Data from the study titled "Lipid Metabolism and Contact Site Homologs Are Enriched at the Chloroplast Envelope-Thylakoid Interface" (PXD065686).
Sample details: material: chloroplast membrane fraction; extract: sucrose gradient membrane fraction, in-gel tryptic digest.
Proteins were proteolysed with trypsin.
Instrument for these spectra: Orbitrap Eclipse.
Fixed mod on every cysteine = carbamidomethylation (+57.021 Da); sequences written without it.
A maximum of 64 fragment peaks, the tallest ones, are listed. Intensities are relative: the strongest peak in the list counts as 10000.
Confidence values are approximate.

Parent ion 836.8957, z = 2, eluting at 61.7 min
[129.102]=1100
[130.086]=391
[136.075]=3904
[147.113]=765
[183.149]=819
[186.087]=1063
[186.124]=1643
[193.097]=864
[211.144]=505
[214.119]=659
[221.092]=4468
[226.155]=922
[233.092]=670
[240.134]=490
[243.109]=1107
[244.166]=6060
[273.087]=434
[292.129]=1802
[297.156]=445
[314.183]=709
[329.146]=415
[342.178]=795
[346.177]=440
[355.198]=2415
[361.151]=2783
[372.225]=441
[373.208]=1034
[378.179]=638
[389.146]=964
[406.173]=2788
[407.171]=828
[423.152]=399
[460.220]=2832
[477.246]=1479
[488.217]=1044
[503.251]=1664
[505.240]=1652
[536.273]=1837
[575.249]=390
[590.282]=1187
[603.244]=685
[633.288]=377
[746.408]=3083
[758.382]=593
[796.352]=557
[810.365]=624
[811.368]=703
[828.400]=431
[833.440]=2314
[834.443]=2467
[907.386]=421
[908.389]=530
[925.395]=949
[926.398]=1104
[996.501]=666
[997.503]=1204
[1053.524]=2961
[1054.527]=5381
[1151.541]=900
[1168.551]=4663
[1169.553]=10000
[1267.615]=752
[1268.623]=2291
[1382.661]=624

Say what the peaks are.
{"y1-H2O": 129.102, "y1-NH3": 130.086, "imm(Y)": 136.075, "y1": 147.113, "internal PI-CO": 183.149, "internal AN": 186.087, "internal NV-CO": 186.124, "a2": 193.097, "internal PI": 211.144, "internal NV": 214.119, "b2": 221.092, "y2-H2O": 226.155, "internal GAN": 243.109, "y2": 244.166, "b3": 292.129, "internal NVD": 329.146, "internal GANV": 342.178, "y3-H2O": 355.198, "y3": 373.208, "a4": 378.179, "b4-NH3": 389.146, "b4": 406.173, "internal DGYS": 423.152, "a5": 477.246, "b5-NH3": 488.217, "internal PIYE": 503.251, "b5": 505.240, "y4": 536.273, "b6-NH3": 603.244, "y6": 746.408, "y7": 833.440, "y7 13C": 834.443, "y8": 996.501, "y9": 1053.524, "y10": 1168.551, "y11": 1267.615}

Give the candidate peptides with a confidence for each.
{"YGANVDGYSPIYEPK": "99%"}

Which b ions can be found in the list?
b2, b3, b4 and b5.